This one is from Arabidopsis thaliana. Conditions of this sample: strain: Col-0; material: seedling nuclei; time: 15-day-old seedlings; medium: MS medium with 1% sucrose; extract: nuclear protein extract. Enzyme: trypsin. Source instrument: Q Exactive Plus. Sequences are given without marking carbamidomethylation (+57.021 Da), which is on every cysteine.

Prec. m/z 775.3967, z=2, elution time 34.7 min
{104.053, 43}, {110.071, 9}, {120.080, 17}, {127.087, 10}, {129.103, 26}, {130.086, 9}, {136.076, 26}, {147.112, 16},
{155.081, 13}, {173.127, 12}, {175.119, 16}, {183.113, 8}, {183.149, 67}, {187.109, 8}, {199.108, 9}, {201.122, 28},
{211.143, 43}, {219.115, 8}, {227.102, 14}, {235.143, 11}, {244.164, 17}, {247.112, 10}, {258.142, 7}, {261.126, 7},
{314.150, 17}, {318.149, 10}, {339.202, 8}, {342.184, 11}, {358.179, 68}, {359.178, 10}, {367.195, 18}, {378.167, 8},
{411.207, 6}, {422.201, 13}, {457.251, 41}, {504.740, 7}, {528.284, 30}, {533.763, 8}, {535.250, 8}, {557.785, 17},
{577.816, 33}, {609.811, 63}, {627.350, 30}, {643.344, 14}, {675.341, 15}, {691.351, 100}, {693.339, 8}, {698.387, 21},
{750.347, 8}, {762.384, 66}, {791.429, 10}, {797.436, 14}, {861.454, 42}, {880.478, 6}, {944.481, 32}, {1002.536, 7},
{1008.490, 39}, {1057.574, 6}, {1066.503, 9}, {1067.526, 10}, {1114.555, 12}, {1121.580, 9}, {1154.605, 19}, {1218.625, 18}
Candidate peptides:
* ISMPIM(ox)VAPTAM(ox)QK: 99%
Molecular formula: C66H116N16O20S3 | Mass error: +4.8 ppm | Matched intensity: 61% | Cleavages seen: 9 of 13 | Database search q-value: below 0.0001 | Neutral mass: 1548.779 Da | Order taken from the database: I1-S2, P9-A11, M12-Q13
Identified fragments: 104.053 -> immonium M, 129.103 -> y1-H2O, 130.086 -> y1-NH3, 147.112 -> y1, 173.127 -> a2, 183.113 -> b2-H2O, 201.122 -> b2, 258.142 -> y2-NH3, 314.150 -> b3-H2O, 318.149 -> internal-M(ox)VA, 342.184 -> internal-MPI, 358.179 -> internal-PIM(ox), 411.207 -> b4-H2O, 422.201 -> y3, 457.251 -> internal-PIM(ox)V, 504.740 -> y9²⁺, 528.284 -> internal-PIM(ox)VA, 577.816 -> y11-CH4SO²⁺, 609.811 -> y11²⁺, 627.350 -> y6-CH4SO, 675.341 -> y12²⁺, 691.351 -> y6, 698.387 -> y7-CH4SO, 762.384 -> y7, 861.454 -> y8, 1008.490 -> y9, 1057.574 -> y10-CH4SO, 1121.580 -> y10, 1218.625 -> y11